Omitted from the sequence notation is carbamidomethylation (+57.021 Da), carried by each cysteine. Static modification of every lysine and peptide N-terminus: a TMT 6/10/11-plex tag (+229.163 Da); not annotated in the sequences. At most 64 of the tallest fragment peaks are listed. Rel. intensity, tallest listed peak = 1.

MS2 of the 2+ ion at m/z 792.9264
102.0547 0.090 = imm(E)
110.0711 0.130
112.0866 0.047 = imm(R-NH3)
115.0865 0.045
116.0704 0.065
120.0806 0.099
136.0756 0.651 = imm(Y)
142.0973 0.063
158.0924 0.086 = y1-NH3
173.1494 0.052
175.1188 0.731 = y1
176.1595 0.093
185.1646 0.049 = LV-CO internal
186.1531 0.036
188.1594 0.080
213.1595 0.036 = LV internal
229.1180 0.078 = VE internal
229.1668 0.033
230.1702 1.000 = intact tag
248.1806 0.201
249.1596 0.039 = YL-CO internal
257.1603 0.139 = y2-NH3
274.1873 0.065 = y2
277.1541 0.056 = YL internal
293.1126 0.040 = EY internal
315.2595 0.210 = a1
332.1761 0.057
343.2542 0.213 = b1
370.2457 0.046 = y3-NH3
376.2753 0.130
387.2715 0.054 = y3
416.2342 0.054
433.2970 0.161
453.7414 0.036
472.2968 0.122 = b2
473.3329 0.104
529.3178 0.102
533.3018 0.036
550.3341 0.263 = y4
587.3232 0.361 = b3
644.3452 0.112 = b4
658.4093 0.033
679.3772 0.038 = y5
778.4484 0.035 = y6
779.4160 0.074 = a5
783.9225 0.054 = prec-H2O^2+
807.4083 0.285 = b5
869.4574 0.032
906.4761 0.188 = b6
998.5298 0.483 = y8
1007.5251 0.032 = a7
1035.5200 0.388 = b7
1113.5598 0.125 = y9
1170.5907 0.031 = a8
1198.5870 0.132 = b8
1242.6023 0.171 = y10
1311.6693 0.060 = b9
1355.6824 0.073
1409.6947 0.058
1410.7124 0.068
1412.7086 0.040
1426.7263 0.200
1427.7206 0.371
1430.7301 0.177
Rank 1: IEN(+0.98)GYVEYLVR (confidence 99%)
Theoretical neutral mass: 1583.8398 Da | Precursor error: -1.0 ppm | Matched intensity: 71% | Taxon: Bos taurus

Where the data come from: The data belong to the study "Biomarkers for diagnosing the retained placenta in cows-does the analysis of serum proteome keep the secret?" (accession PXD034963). Origin (species): Bos taurus. Conditions of this sample: material: serum; time: 12-24 h after calving; mixed groups: retained placenta and physiologic puerperium samples plus pooled internal standard. Proteolysis was carried out with trypsin. Data acquired on Q Exactive.